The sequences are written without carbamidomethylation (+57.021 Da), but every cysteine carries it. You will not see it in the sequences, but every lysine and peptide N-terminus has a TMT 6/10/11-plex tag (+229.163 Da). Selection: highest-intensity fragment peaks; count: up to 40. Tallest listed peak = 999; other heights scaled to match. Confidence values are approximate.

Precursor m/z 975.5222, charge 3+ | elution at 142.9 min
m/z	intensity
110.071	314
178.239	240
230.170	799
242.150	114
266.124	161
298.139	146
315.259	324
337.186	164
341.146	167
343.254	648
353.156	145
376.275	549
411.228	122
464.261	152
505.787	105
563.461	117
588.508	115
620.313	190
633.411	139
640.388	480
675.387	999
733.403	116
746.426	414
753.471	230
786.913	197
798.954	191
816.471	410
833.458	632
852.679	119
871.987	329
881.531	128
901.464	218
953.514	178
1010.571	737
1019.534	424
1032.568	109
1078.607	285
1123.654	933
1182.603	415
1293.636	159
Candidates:
1) LPAELQELPGLSHQYWSAPSDK (0.99)
Formula: C128[13C]8H208N30[15N]2O39
Theoretical neutral mass: 2923.5486 Da
Mass error: -1.3 ppm
Cleavages seen: 12 of 21
Measured neutral mass: 2923.545 Da
Residues whose order the peaks leave open: P2-E4, P9-Q14, P19-D21
Peak annotations:
imm H	110.071
cleaved tag	230.170
int. LQ	242.150
int. HQ	266.124
int. PAE	298.139
a1	315.259
b1	343.254
int. SHQ	353.156
y1	376.275
int. PGLSHQ	620.313
b4	640.388
y4	675.387
y5	746.426
b5	753.471
b13-H2O++	798.954
y6	833.458
b14++	871.987
b6	881.531
y14++	901.464
b15++	953.514
b7	1010.571
y7	1019.534
b8	1123.654
y8	1182.603
y9-NH3	1293.636

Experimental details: The sample originates from Felis catus. Sample conditions: material: kidney medulla. Proteolytic enzyme: trypsin. MS used: Orbitrap Fusion Lumos.